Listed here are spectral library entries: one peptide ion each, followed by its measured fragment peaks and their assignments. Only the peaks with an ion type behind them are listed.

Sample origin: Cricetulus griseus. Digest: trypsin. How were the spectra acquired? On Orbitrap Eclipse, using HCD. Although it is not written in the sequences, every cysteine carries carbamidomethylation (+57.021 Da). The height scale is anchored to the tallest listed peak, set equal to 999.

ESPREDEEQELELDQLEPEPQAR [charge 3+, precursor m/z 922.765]
175.12 362 y1
246.16 87 y2
349.19 90 y6++
357.18 113 int(LDQ)
471.27 375 y4
615.25 142 b10++
697.36 999 y6
736.32 91 b12++
808.40 66 y7-H2O
826.41 462 y7
939.49 266 y8
970.93 66 b16++
972.39 71 b8
1067.55 118 y9
1140.51 69 y19-NH3++
1182.58 176 y10
1277.65 251 y11-H2O
1342.58 208 b11
1406.70 233 y12-H2O
1453.61 76 b12-H2O
1471.62 120 b12
1519.78 82 y13-H2O
Estimated confidence: high, 99%

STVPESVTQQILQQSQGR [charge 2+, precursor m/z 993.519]
171.08 106 b2-H2O
175.12 109 y1
189.09 97 b2
199.11 100 int(PE-CO)
227.10 309 int(PE)
232.14 200 y2
270.15 252 b3-H2O
296.12 152 int(PES-H2O)
314.14 284 int(PES)
358.17 61 int(TQQ)
360.20 122 y3
367.20 62 b4-H2O
385.21 128 b4
413.20 204 int(VPES)
447.23 404 y4
496.24 106 b5-H2O
514.25 101 b5
575.29 447 y5
583.27 64 b6-H2O
642.31 114 int(PESVTQ)
682.34 75 b7-H2O
703.35 564 y6
799.40 69 y7-NH3
816.43 827 y7
840.94 124 y15-H2O++
841.43 283 y15-NH3++
849.94 883 y15++
899.48 73 y16++
929.52 495 y8
1040.55 78 y9-NH3
1057.58 404 y9
1168.61 91 y10-NH3
1185.64 337 y10
1269.66 89 y11-NH3
1286.68 999 y11
1385.75 224 y12
1472.78 298 y13
1601.83 75 y14
1698.88 474 y15
1699.88 577 y15 iso1
Estimated confidence: high, 99%